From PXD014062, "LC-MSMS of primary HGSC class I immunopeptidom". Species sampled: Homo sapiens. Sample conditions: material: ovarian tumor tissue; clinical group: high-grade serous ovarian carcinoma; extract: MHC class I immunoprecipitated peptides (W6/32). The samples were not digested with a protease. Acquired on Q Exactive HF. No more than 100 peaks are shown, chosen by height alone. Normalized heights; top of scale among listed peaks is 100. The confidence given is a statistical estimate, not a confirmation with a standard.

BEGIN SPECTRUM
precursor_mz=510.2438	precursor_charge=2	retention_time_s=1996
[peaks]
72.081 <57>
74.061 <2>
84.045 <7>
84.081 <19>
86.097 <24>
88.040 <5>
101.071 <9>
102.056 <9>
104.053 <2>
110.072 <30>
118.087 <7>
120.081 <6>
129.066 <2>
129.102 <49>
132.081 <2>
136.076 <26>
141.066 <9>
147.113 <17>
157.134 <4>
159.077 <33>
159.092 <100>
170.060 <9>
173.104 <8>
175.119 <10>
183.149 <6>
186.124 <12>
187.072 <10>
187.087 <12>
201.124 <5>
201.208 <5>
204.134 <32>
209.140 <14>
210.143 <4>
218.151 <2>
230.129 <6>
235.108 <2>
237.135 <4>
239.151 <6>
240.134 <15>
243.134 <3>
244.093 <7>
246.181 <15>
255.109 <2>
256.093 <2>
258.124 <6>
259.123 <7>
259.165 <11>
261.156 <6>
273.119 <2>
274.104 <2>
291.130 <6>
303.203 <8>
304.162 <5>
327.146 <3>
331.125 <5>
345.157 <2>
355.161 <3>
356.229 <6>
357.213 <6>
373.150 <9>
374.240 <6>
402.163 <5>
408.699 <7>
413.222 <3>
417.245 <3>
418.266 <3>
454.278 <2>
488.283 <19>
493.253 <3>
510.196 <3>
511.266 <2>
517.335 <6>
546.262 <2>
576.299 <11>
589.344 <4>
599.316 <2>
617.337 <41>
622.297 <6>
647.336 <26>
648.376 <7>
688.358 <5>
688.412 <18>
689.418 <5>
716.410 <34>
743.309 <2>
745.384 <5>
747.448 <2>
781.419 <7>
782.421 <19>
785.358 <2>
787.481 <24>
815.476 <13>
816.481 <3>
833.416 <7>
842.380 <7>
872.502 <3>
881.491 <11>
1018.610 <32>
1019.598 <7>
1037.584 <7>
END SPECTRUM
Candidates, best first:
- DAWASDQKV - 0.99
Mods: none
Chemical formula: C44H66N12O16
Mass error: +1.1 ppm
Intensity explained: 34%
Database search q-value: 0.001
Protein: VPS35 endosomal protein-sorting factor-like (VPS35L, Q7Z3J2)
Organism: Homo sapiens
Measured neutral mass: 1018.473 Da
Order taken from the database: D1-A2, S5-D6
Peak assignments: 72.081 immonium V, 84.045 immonium Q-NH3, 84.081 immonium K-NH3, 88.040 a1, 101.071 immonium Q, 118.087 y1, 159.077 a2, 159.092 immonium W, 187.072 b2, 246.181 y2, 256.093 int(ASD-H2O), 274.104 int(ASD), 331.125 int(SDQ), 345.157 a3, 356.229 y3-H2O, 357.213 y3-NH3, 373.150 b3, 374.240 y3, 402.163 int(ASDQ), 408.699 y7-NH3++, 576.299 y5, 647.336 y6, 833.416 y7